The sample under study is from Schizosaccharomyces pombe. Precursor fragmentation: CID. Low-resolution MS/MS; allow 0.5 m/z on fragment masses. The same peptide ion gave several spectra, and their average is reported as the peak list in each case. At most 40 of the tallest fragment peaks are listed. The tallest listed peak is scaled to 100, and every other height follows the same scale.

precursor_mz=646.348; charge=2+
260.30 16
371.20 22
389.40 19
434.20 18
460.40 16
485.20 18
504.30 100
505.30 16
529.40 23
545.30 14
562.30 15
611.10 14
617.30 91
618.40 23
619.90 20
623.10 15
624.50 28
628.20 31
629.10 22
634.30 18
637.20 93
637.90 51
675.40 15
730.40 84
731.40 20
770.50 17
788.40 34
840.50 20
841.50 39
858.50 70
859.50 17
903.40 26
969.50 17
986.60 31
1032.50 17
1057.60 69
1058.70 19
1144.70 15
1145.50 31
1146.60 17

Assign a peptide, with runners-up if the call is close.
FSAQQLLDELK (0.99)

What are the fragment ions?
y(2)	260.30
y(3)-H2O	371.20
y(3)	389.40
b(4)	434.20
y(4)	504.30
y(4) isotope	505.30
y(9)++	529.40
b(5)-NH3	545.30
b(5)	562.30
y(5)	617.30
y(5) isotope	618.40
precursor-H2O++	637.20
b(6)	675.40
y(6)	730.40
y(6) isotope	731.40
b(7)-H2O	770.50
b(7)	788.40
y(7)-H2O	840.50
y(7)-NH3	841.50
y(7)	858.50
y(7) isotope	859.50
b(8)	903.40
y(8)-NH3	969.50
y(8)	986.60
b(9)	1032.50
y(9)	1057.60
y(9) isotope	1058.70
y(10)	1144.70
b(10)	1145.50
b(10) isotope	1146.60

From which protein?
Uncharacterized protein C328.01c (SPAC328.01c, O14116), residues 27 to 37.

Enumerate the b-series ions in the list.
b4, b5, b6, b7, b8, b9 and b10.

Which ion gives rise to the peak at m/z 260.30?
m/z 260.30: y(2), the last 2 residues (LK), charge 1+.